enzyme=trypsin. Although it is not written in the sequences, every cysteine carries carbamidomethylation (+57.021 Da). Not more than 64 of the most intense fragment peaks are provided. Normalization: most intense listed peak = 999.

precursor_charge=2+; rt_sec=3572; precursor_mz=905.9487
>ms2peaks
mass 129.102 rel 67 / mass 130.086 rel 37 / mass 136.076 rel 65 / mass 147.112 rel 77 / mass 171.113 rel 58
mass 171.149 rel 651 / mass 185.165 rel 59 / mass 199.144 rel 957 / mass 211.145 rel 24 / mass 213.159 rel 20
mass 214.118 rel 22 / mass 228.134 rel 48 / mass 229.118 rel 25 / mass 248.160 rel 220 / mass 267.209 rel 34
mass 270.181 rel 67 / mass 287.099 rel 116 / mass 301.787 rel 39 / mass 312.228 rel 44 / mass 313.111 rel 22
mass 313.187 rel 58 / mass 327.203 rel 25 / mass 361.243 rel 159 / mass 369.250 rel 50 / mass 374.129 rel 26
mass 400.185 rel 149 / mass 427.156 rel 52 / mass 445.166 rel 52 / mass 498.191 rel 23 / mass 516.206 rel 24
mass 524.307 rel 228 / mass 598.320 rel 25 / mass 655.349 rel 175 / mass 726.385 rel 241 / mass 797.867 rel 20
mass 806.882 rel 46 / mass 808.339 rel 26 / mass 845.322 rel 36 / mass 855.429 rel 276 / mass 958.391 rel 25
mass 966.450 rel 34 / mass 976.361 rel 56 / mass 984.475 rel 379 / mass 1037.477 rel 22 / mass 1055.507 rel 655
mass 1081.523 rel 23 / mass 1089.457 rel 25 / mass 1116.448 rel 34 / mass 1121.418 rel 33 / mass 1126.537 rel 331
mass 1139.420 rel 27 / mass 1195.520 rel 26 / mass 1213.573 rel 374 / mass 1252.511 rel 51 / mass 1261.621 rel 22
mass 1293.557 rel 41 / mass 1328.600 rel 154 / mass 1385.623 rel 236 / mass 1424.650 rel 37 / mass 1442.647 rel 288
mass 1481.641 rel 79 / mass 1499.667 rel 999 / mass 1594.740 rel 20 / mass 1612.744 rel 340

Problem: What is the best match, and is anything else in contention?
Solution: VVIGGGDSAAEEAMYLTK
Probability: 99%

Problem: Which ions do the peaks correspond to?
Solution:
ion	m/z
y1-H2O	129.102
y1-NH3	130.086
Imm-Y	136.076
y1	147.112
int IG	171.113
a2	171.149
int VI-CO	185.165
b2	199.144
int VI	213.159
int IGG	228.134
y2	248.160
int VIG	270.181
int GGGD	287.099
b3	312.228
int VIGG	327.203
y3	361.243
b4	369.250
y4	524.307
b7	598.320
y5	655.349
y6	726.385
y16-H2O^2+	797.867
y16^2+	806.882
y7	855.429
y8-H2O	966.450
y8	984.475
y9	1055.507
y10	1126.537
y11	1213.573
y12	1328.600
y13	1385.623
y14-H2O	1424.650
y14	1442.647
y15-H2O	1481.641
y15	1499.667
y16-H2O	1594.740
y16	1612.744

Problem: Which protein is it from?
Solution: Thioredoxin reductase (SMACR_01623, A0A8S9A557), residues 156 to 173.

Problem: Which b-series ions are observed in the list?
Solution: b2, b3, b4 and b7.

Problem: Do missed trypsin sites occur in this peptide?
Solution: No, none.